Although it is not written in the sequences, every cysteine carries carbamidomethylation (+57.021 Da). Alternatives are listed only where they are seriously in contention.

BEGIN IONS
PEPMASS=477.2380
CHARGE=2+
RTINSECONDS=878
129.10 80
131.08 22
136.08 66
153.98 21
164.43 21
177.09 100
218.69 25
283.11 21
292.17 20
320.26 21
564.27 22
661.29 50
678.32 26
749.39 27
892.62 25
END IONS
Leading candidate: KYSQGNVSA
Est. probability: 99%
PTMs: none
Formula: C40H64N12O15
Precursor error: +0.0 ppm
Backbone bonds with an ion: 4 of 8
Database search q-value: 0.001
Stretches of unproven order: K1-Y2, S3-G5, S8-A9
Labelled peaks: [(177.09, "y2"), (292.17, "b2"), (564.27, "b5"), (678.32, "b6"), (661.29, "b6-NH3"), (136.08, "immonium Y")]

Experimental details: The digest was prepared with trypsin. Which instrument? Q Exactive HF.